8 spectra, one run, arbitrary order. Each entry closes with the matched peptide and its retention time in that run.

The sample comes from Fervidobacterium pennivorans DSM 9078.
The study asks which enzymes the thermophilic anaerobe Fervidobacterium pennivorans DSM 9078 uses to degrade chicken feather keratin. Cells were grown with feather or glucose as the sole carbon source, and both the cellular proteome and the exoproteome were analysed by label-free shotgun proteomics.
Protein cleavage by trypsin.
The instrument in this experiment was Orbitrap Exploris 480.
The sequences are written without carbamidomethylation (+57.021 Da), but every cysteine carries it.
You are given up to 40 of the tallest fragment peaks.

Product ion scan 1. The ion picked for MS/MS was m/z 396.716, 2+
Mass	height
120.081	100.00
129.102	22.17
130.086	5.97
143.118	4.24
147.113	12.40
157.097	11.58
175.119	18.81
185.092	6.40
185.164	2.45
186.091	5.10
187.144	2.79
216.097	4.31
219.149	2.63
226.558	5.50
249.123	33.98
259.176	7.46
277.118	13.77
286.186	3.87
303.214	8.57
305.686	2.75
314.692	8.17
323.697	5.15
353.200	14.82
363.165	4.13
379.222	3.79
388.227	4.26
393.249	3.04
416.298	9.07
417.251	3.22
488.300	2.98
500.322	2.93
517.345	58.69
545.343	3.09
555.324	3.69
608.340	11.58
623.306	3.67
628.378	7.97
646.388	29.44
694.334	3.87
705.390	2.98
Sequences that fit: {"SPSQFVK": "98%"}
Peak identities: 120.081 -> immonium F, 129.102 -> y1-H2O+, 130.086 -> y1-NH3+, 147.113 -> y1+, 157.097 -> a2+, 185.092 -> b2+, 353.200 -> y6++, 363.165 -> internal SQF, 393.249 -> y3+, 608.340 -> y5+, 705.390 -> y6+
Recorded at 22.2 min

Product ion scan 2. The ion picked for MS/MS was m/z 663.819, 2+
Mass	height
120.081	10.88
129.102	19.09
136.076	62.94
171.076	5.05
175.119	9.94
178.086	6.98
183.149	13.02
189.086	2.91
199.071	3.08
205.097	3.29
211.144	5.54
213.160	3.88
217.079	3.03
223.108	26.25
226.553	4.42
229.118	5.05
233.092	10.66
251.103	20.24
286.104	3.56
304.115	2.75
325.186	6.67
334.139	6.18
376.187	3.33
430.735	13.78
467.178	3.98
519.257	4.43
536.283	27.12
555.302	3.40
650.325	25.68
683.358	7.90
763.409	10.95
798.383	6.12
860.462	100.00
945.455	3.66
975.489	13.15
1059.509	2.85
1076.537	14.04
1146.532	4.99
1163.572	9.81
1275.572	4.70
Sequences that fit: {"YSTDPINPYTR": "99%"}
Peak identities: 136.076 -> immonium Y, 171.076 -> internal ST-H2O, 175.119 -> y1+, 183.149 -> internal PI-CO, 189.086 -> internal ST, 211.144 -> internal PI, 223.108 -> a2+, 233.092 -> b2-H2O+, 251.103 -> b2+, 286.104 -> internal STD-H2O, 304.115 -> internal STD, 325.186 -> internal PIN, 334.139 -> b3-H2O+, 430.735 -> y7++, 467.178 -> b4+, 519.257 -> y4-NH3+, 536.283 -> y4+, 650.325 -> y5+, 763.409 -> y6+, 860.462 -> y7+, 975.489 -> y8+, 1059.509 -> y9-NH3+, 1076.537 -> y9+, 1163.572 -> y10+
Probable co-eluting peptide: KLVEFVESNFDGAHKDR [z=3] - 555.302 -> y4+, 683.358 -> y6+, 798.383 -> y7+, 945.455 -> y8+, 1146.532 -> y10+, 1275.572 -> y11+
Recorded at 45.0 min

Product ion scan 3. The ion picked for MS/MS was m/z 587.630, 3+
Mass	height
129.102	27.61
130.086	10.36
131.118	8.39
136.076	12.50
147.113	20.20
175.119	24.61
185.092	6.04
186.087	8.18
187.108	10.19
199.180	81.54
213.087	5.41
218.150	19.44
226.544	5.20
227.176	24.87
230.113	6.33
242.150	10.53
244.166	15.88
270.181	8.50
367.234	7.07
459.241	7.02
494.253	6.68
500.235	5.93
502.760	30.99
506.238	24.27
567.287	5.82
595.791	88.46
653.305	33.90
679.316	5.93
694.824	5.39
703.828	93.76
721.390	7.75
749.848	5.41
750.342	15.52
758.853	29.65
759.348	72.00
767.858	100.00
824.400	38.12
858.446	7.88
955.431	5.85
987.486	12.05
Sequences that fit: {"ILQTDGESSEQIRER": "99%"}
Peak identities: 175.119 -> y1+, 199.180 -> a2+, 227.176 -> b2+, 230.113 -> internal QT, 242.150 -> internal LQ, 459.241 -> y7++, 502.760 -> y8++, 595.791 -> y10++, 653.305 -> y11++, 694.824 -> y12-H2O++, 703.828 -> y12++, 758.853 -> y13-H2O++, 759.348 -> y13-NH3++, 767.858 -> y13++, 824.400 -> y14++, 987.486 -> y8-NH3+
Recorded at 25.6 min

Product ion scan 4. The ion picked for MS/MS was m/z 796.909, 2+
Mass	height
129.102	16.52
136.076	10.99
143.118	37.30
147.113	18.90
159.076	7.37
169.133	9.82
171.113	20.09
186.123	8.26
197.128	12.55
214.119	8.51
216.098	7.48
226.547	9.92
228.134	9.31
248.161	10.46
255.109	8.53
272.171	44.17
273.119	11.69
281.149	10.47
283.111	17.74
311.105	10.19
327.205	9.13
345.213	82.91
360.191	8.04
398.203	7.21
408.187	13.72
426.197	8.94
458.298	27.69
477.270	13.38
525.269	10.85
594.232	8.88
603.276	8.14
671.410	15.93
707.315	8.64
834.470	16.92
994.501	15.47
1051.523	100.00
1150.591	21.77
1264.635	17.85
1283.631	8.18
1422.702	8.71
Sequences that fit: {"GIGTNVGCYGGVLPTK": "99%"}
Peak identities: 129.102 -> y1-H2O+, 136.076 -> immonium Y, 143.118 -> a2+, 147.113 -> y1+, 159.076 -> internal GT, 171.113 -> b2+, 186.123 -> internal NV-CO, 214.119 -> internal NV, 216.098 -> internal TN, 228.134 -> b3+, 248.161 -> y2+, 255.109 -> internal GTN-H2O, 273.119 -> internal GTN, 327.205 -> y3-H2O+, 345.213 -> y3+, 426.197 -> b5-NH3+, 458.298 -> y4+, 525.269 -> b6-NH3+, 671.410 -> y7+, 834.470 -> y8+, 994.501 -> y9+, 1051.523 -> y10+, 1150.591 -> y11+, 1264.635 -> y12+, 1422.702 -> y14+
Recorded at 60.4 min

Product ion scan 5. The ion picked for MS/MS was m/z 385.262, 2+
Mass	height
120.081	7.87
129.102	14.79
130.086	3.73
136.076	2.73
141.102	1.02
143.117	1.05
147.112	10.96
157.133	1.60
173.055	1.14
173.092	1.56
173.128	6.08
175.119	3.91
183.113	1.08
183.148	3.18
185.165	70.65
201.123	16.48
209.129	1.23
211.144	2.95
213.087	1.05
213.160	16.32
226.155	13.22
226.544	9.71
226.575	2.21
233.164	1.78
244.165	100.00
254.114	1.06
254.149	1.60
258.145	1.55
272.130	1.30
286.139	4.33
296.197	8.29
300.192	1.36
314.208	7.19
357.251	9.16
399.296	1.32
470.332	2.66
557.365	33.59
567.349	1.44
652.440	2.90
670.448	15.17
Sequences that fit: {"VLSLLPK": "99%"}
Peak identities: 129.102 -> y1-H2O+, 130.086 -> y1-NH3+, 147.112 -> y1+, 173.128 -> internal LS-CO, 183.113 -> internal LS-H2O, 183.148 -> internal LP-CO, 185.165 -> a2+, 201.123 -> internal LS, 211.144 -> internal LP, 213.160 -> b2+, 226.155 -> y2-H2O+, 244.165 -> y2+, 296.197 -> internal LSL-H2O, 300.192 -> b3+, 314.208 -> internal LSL, 357.251 -> y3+, 470.332 -> y4+, 557.365 -> y5+, 652.440 -> y6-H2O+, 670.448 -> y6+
Recorded at 57.3 min

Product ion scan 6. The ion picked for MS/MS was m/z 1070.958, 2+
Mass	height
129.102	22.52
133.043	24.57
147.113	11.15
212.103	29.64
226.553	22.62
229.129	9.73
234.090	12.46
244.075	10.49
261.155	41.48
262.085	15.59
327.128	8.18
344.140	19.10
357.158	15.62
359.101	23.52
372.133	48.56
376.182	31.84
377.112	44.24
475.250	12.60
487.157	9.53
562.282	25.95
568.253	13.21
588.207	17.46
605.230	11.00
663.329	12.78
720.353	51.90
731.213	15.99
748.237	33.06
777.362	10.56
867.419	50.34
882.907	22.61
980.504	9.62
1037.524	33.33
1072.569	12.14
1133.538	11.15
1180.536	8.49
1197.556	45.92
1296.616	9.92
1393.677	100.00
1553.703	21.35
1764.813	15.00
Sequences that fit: {"CTDPNCPVCGLFGTSVDNK": "99%"}
Peak identities: 129.102 -> y1-H2O+, 133.043 -> a1+, 147.113 -> y1+, 212.103 -> internal PN, 234.090 -> a2+, 244.075 -> b2-H2O+, 261.155 -> y2+, 262.085 -> b2+, 327.128 -> internal DPN, 357.158 -> internal CPV, 359.101 -> b3-H2O+, 372.133 -> internal PNC, 376.182 -> y3+, 377.112 -> b3+, 475.250 -> y4+, 487.157 -> internal DPNC, 562.282 -> y5+, 568.253 -> internal PNCPV, 588.207 -> b5+, 663.329 -> y6+, 720.353 -> y7+, 731.213 -> b6-NH3+, 748.237 -> b6+, 777.362 -> y14++, 867.419 -> y8+, 882.907 -> y16++, 980.504 -> y9+, 1037.524 -> y10+, 1180.536 -> y11-NH3+, 1197.556 -> y11+, 1296.616 -> y12+, 1393.677 -> y13+, 1553.703 -> y14+, 1764.813 -> y16+
Recorded at 69.2 min

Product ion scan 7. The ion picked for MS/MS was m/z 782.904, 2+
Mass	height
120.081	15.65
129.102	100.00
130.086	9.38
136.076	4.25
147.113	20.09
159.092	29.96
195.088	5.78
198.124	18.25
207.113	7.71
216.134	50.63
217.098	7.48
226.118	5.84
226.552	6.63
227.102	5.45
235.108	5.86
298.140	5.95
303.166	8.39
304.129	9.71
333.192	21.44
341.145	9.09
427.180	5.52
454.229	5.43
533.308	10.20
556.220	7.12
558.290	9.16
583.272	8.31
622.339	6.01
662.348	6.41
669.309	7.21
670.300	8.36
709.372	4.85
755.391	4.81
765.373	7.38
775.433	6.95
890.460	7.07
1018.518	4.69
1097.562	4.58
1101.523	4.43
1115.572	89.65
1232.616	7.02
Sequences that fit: {"FSSKPQDIESLWK": "99%"}
Peak identities: 120.081 -> immonium F, 129.102 -> y1-H2O+, 130.086 -> y1-NH3+, 147.113 -> y1+, 159.092 -> immonium W, 198.124 -> internal PQ-CO, 207.113 -> a2+, 216.134 -> internal SK, 217.098 -> b2-H2O+, 226.118 -> internal PQ, 235.108 -> b2+, 303.166 -> internal SSK, 304.129 -> b3-H2O+, 333.192 -> y2+, 341.145 -> internal PQD, 454.229 -> internal PQDI, 533.308 -> y4+, 558.290 -> y9++, 583.272 -> internal PQDIE, 622.339 -> y10++, 662.348 -> y5+, 670.300 -> internal PQDIES, 709.372 -> y12++, 775.433 -> y6+, 890.460 -> y7+, 1018.518 -> y8+, 1097.562 -> y9-H2O+, 1101.523 -> b10-H2O+, 1115.572 -> y9+, 1232.616 -> b11+
Recorded at 64.1 min

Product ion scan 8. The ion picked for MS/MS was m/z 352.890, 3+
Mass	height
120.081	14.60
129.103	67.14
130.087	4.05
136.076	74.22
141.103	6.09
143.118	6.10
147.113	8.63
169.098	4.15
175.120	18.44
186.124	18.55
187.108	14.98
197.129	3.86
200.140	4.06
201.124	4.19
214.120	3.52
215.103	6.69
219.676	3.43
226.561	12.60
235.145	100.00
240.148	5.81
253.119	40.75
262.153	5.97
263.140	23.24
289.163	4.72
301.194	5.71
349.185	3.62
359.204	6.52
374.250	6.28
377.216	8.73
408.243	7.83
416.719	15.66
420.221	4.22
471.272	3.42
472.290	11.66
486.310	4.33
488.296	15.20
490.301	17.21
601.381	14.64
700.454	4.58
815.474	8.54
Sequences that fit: {"LKDVLNAKR": "99%"}
Peak identities: 175.120 -> y1+, 301.194 -> y5++, 374.250 -> y3+, 408.243 -> y7++, 471.272 -> y4-NH3+, 472.290 -> y8++, 488.296 -> y4+, 601.381 -> y5+, 700.454 -> y6+, 815.474 -> y7+
Recorded at 18.2 min